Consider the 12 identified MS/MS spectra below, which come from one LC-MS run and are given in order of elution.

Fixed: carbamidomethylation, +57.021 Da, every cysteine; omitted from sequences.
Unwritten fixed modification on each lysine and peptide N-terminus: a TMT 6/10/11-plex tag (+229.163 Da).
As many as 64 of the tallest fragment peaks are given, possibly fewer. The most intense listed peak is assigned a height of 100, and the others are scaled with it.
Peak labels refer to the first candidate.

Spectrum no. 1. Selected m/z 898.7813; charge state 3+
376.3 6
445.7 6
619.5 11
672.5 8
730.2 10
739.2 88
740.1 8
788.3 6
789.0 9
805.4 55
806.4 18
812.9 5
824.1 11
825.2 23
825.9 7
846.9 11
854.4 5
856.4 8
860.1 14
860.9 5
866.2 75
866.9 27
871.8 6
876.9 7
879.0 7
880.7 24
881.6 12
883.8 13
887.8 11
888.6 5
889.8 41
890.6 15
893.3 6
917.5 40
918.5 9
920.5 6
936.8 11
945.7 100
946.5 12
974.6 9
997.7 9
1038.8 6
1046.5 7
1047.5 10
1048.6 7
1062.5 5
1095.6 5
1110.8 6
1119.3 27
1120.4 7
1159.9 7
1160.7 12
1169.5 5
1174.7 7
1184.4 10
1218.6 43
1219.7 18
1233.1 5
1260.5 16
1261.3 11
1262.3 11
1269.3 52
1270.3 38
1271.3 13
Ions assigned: 945.7 is b13++, 739.2 is y9++, 805.4 is y5, 1218.6 is b9, 889.8 is y12++, 917.5 is b6, 1119.3 is y16++, 880.7 is y12-H2O++, 825.2 is y11++, 1219.7 is b9 13C, 806.4 is y5 13C, 824.1 is b11++, 619.5 is y3, 918.5 is b6 13C, 997.7 is y14++, 1174.7 is y17-H2O++, 879.0 is b12-H2O++, 1046.5 is b7, 920.5 is y6, 1038.8 is b15++, 376.3 is y1, 1095.6 is b16++
Best match: VENETDEGDKAQDGENEK 99%

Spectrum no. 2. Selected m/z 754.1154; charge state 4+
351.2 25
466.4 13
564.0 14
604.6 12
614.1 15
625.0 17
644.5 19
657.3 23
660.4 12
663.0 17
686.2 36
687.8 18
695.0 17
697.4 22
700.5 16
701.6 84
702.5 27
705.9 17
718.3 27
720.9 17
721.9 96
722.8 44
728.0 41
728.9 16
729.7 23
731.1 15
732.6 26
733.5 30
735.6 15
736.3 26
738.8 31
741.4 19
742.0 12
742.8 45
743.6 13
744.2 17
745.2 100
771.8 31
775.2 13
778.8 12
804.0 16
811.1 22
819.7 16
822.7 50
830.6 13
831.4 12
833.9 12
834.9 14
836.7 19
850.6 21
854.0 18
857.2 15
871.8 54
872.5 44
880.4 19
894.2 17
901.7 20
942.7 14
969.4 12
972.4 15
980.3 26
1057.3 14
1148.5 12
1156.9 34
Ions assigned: 701.6 is y4, 822.7 is b17++, 1156.9 is b26++, 702.5 is y4 13C, 980.3 is b22++, 697.4 is b4-H2O, 901.7 is y6, 972.4 is b7, 830.6 is y5
Best match: ELQDGAESNGGGGGGGAGSGGGPGAEPDLK 90%

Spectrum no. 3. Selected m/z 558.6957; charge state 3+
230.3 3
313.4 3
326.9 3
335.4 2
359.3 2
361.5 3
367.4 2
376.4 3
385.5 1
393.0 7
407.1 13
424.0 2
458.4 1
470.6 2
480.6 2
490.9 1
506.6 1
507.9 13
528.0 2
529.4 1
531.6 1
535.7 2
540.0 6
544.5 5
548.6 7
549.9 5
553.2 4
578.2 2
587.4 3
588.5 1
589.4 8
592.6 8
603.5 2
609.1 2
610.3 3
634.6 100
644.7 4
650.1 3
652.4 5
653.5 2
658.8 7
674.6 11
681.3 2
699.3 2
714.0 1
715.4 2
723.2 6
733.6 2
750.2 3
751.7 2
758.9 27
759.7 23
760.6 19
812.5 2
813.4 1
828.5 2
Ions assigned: 544.5 is y5++, 376.4 is y1, 587.4 is b3, 609.1 is y6++, 588.5 is b3 13C
Best match: EVEQLIKK 90%

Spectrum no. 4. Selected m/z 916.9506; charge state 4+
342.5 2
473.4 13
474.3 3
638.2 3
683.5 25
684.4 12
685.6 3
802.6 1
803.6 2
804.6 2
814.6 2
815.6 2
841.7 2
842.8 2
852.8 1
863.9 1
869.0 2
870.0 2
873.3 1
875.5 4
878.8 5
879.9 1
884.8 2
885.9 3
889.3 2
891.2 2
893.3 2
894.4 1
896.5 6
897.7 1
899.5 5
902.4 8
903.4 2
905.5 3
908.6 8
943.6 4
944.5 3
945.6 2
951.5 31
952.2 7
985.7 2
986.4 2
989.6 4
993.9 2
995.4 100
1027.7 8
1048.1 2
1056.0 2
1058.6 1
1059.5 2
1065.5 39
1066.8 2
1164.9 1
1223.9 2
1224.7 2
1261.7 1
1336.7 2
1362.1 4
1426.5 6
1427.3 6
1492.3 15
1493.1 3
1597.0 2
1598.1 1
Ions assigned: 951.5 is b23+++, 683.5 is y4, 473.4 is y2, 684.4 is y4 13C, 902.4 is y14++ or b22-H2O+++, 908.6 is b22+++, 1426.5 is b23++, 989.6 is b15++, 1362.1 is b22++, 943.6 is y6, 474.3 is y2 13C, 944.5 is y6 13C, 814.6 is y5, 841.7 is b20+++, 815.6 is y5 13C
Best match: RTREEEEDSTIEASDQVSDDTVEMPLPK 90%

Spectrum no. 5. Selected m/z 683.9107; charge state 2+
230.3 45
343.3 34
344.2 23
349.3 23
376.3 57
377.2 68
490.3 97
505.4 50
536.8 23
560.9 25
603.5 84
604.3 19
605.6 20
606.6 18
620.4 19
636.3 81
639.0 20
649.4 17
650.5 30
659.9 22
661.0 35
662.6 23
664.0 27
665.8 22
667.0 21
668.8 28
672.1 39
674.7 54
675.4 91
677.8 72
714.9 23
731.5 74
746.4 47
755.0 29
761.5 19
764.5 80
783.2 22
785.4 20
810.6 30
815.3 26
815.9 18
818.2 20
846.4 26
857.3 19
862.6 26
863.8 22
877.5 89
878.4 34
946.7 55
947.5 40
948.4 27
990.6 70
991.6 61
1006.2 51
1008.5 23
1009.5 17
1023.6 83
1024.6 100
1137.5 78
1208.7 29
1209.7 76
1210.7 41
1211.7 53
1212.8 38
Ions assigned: 490.3 is b2, 877.5 is y5, 603.5 is b3, 636.3 is y3, 764.5 is y4, 731.5 is b4, 990.6 is y6, 377.2 is b1, 376.3 is y1, 674.7 is precursor-H2O++, 505.4 is y2, 878.4 is y5 13C, 862.6 is b5, 349.3 is a1, 604.3 is b3 13C
Best match: FIIQMEK 99%

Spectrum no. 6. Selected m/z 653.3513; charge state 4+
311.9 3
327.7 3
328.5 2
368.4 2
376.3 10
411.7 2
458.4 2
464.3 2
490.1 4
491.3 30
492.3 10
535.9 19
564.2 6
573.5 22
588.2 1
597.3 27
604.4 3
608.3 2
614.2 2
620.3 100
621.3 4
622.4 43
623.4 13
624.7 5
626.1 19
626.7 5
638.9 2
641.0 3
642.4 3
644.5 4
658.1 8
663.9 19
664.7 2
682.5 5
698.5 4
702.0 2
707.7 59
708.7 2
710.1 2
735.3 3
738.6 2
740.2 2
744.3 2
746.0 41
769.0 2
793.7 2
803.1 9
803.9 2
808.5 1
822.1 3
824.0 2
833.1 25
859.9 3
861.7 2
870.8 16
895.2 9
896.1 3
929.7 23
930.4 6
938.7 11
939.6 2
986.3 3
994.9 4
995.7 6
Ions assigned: 707.7 is b14+++, 622.4 is y3, 491.3 is y2, 929.7 is b12-H2O++, 573.5 is b5++ or b10+++, 626.1 is b12+++, 663.9 is b13+++, 535.9 is b9+++, 623.4 is y3 13C, 938.7 is b12++, 492.3 is y2 13C, 376.3 is y1, 895.2 is b11++, 803.1 is b9++, 698.5 is b2-H2O, 604.4 is y3-H2O, 735.3 is y4, 311.9 is y3++
Best match: EKEHYCLADLASLMDK 99%

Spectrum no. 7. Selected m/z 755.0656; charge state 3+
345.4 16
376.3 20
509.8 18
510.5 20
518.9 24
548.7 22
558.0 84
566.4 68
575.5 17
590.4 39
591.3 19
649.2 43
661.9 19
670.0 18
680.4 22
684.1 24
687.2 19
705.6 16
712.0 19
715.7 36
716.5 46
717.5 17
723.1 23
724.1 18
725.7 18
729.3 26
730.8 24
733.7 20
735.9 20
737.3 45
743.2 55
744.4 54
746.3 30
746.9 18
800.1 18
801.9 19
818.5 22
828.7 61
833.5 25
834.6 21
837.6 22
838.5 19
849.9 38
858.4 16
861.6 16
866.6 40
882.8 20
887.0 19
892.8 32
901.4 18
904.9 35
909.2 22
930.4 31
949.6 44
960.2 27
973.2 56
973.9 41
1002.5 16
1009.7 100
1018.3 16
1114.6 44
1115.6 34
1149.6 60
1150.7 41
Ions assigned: 1009.7 is b19++, 558.0 is y12++, 828.7 is b15-H2O++, 1149.6 is b9, 1114.6 is y12, 949.6 is b7, 1150.7 is b9 13C, 590.4 is y6, 1115.6 is y12 13C, 960.2 is b18++, 833.5 is y9, 837.6 is b15++, 680.4 is b11++, 591.3 is y6 13C, 345.4 is y3
Best match: GWAFGSNSLPIAGSVGMGVAR 90%

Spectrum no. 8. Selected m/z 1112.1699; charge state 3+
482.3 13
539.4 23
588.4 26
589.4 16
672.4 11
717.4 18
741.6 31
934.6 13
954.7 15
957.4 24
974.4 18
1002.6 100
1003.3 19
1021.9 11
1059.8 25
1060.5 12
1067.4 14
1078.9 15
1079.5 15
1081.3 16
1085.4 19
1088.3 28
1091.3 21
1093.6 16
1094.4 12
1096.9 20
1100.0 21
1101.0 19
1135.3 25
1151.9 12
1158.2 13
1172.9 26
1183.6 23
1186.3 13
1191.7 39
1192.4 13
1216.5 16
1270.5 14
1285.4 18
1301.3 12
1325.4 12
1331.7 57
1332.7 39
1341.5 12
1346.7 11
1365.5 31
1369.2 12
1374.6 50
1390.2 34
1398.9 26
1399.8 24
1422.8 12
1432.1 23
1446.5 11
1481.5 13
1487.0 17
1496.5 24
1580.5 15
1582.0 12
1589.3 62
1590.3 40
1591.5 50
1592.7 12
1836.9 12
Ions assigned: 1002.6 is y14++, 1331.7 is b9, 1374.6 is y20++, 1332.7 is b9 13C, 741.6 is y10++, 588.4 is b3, 1432.1 is y21++, 974.4 is b6, 717.4 is b4, 1216.5 is b8, 1422.8 is y21-H2O++
Best match: DQDEQEELDFLFDEEMEQMDGRK 90%

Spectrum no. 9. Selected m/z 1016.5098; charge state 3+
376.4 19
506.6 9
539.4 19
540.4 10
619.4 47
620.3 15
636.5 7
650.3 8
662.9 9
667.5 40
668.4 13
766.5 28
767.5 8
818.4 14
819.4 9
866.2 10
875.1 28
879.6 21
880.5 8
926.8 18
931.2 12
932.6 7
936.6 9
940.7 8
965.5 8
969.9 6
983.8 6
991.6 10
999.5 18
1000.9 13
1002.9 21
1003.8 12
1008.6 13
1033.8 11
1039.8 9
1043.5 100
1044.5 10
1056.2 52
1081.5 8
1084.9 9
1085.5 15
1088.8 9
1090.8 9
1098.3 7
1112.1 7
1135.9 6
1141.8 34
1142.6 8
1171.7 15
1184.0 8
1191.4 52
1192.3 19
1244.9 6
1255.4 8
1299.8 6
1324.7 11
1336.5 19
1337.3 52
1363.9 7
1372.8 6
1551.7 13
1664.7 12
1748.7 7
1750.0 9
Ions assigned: 1191.4 is b17++, 619.4 is b3, 667.5 is y3, 1141.8 is b16++, 766.5 is y4, 875.1 is b12++, 879.6 is y5 or b5, 539.4 is y2, 376.4 is y1, 1171.7 is y7, 620.3 is b3 13C, 1008.6 is y6, 668.4 is y3 13C, 1324.7 is b9, 991.6 is y6-NH3, 866.2 is b12-H2O++, 1084.9 is b15++ or y15++, 662.9 is b9++, 650.3 is y3-NH3 or y8++, 1255.4 is b18++, 1081.5 is b7, 767.5 is y4 13C, 1748.7 is b12, 1299.8 is y8
Best match: EFIPYMANEYNFQYELVQYK 99%

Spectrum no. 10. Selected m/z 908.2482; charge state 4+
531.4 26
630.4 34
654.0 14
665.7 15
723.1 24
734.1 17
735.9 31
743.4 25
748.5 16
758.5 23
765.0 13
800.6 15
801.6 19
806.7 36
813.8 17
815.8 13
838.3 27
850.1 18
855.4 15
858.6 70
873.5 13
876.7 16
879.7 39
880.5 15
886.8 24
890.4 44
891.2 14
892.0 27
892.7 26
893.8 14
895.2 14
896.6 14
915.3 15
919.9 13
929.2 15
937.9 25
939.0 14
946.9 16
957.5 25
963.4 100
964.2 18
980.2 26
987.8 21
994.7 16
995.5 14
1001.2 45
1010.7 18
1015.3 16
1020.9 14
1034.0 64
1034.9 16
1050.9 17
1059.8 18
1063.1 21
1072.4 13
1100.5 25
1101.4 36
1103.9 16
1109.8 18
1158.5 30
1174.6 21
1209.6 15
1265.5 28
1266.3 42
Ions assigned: 1101.4 is b17++, 630.4 is y5, 531.4 is y4, 980.2 is b15++, 1100.5 is y9, 743.4 is y6, 801.6 is b6 or b14++, 1015.3 is y15++
Best match: NIIGSSPVADFSAIKELDTLNNEIVDLQR 90%

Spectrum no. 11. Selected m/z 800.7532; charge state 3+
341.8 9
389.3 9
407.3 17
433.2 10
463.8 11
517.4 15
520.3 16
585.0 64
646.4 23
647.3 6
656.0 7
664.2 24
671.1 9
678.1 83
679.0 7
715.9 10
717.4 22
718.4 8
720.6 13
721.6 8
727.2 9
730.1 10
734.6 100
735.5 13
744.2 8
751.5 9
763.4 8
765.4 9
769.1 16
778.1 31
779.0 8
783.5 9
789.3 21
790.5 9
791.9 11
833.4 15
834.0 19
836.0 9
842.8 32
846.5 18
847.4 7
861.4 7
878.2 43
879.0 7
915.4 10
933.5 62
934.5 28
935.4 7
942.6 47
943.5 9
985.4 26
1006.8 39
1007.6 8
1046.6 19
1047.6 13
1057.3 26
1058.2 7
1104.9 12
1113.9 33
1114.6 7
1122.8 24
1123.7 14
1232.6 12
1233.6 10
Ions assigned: 734.6 is b10++, 678.1 is b9++, 585.0 is b8++, 933.5 is y8, 942.6 is b14++, 878.2 is b13++, 1006.8 is b15++, 1113.9 is b17++, 842.8 is b12++, 778.1 is b11++, 934.5 is y8 13C, 1057.3 is b16++, 646.4 is y5, 717.4 is y6, 1046.6 is y9, 846.5 is y7, 407.3 is b5++, 520.3 is b7++, 769.1 is b11-H2O++, 517.4 is y4, 1047.6 is y9 13C, 1232.6 is y10, 463.8 is b6++, 1233.6 is y10 13C, 915.4 is y8-H2O, 389.3 is y3, 341.8 is b4++, 718.4 is y6 13C, 847.4 is y7 13C, 647.3 is y5 13C
Best match: DTVHMLLEWLSEAEQTLR 99%

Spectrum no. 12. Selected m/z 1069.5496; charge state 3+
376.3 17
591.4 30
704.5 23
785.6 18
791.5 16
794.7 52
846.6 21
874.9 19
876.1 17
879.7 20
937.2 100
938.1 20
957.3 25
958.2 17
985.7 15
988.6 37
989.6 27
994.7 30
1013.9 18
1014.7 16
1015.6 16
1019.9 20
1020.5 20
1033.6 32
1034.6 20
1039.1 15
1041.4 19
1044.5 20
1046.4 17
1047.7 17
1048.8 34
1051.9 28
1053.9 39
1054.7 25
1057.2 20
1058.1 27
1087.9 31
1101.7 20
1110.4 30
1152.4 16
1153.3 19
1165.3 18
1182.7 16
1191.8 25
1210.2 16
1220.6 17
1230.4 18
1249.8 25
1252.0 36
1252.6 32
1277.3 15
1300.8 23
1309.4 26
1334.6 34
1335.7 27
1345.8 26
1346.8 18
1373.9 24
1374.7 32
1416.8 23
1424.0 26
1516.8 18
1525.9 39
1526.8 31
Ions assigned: 937.2 is y14++, 794.7 is y11++, 1252.0 is y20++, 1334.6 is b10, 1033.6 is b7, 1087.9 is y17++, 994.7 is y15++, 591.4 is b3, 1335.7 is b10 13C, 1345.8 is y9, 1424.0 is y23++, 704.5 is b4, 1034.6 is b7 13C, 874.9 is b14++, 1346.8 is y9 13C, 376.3 is y1, 1047.7 is b17-H2O++, 791.5 is b5, 1015.6 is b7-H2O, 1182.7 is y8, 1152.4 is y18++
Best match: MVMISLEGEDGLDEIYSFSESLRK 99%

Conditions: The origin of the sample is Homo sapiens. Cleaved with trypsin. Measured on Orbitrap Fusion Lumos (CID). The fragment scans are low resolution (about ±0.5 m/z).